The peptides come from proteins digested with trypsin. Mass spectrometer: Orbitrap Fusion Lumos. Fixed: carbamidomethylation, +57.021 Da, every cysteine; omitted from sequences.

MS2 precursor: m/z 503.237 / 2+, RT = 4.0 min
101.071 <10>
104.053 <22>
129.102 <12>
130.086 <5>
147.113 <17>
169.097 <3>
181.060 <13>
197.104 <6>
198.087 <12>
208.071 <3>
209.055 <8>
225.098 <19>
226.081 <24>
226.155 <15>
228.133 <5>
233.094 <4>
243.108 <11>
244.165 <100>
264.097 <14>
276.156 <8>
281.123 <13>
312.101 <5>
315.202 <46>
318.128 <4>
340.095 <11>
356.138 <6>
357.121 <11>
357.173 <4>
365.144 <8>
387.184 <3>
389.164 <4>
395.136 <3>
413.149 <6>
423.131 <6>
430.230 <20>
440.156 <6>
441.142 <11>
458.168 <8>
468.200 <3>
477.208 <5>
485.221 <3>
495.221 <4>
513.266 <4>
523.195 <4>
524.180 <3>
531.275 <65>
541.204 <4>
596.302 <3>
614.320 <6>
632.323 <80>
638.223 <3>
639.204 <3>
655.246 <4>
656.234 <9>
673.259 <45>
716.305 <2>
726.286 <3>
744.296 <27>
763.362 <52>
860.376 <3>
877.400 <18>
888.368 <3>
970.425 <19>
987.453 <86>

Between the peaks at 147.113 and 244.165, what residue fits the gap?
Measured gap 97.052 versus residue mass 97.053: a match to proline (P).

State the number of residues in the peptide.
9 residues.

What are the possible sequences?
1. QNMTTDAPK (0.99)

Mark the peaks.
147.113 [y1] | 244.165 [y2] | 315.202 [y3] | 430.230 [y4] | 531.275 [y5] | 632.323 [y6] | 763.362 [y7] | 877.400 [y8] | 243.108 [b2] | 129.102 [y1-H2O] | 130.086 [y1-NH3] | 226.155 [y2-H2O] | 513.266 [y5-H2O] | 860.376 [y8-NH3] | 225.098 [b2-H2O] | 226.081 [b2-NH3] | 356.138 [b3-H2O] | 357.121 [b3-NH3] | 458.168 [b4-NH3] | 673.259 [b6-H2O] | 744.296 [b7-H2O] | 101.071 [a1] | 169.097 [AP internal] | 233.094 [MT internal] | 318.128 [TTD internal] | 389.164 [TTDA internal] | 104.053 [imm(M)]

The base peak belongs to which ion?
The signal at m/z 244.165 is annotated y2: the last 2 residues (PK), charge 1+.